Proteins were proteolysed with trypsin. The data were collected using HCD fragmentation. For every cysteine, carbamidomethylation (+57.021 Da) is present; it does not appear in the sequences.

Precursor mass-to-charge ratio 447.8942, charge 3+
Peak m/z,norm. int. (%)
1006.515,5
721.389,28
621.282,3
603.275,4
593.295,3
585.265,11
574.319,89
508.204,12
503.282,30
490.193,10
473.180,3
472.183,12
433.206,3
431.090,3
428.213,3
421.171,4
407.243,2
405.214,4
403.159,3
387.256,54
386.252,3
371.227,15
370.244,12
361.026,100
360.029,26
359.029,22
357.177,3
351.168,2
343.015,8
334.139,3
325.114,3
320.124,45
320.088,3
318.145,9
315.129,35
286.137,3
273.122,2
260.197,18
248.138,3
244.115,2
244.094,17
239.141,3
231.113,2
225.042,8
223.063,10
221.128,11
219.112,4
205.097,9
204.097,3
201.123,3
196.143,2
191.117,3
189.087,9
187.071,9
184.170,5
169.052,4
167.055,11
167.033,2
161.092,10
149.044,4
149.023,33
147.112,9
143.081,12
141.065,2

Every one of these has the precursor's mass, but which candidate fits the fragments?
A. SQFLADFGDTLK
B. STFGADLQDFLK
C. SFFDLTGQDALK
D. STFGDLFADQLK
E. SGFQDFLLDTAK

Answer: D
Count of matched b and y ions: 2 for A, 4 for B, 3 for C, 9 for D and 1 for E.

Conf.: 99%
Peak annotations: 147.112 y1 +K | 260.197 y2 +L | 503.282 y4 +DQ | 574.319 y5 +A | 721.389 y6 +F | 1006.515 y9 +GDL | 189.087 b2 +ST | 508.204 b5 +FGD | 621.282 b6 +L | 370.244 y3-H2O | 371.227 y3-NH3 | 318.145 b3-H2O | 490.193 b5-H2O | 603.275 b6-H2O | 161.092 a2 | 593.295 a6 | 286.137 GDL internal | 315.129 ADQ internal | 320.124 FGD internal | 334.139 FAD internal | 357.177 DQL internal | 421.171 TFGD internal | 428.213 ADQL internal | 433.206 FGDL internal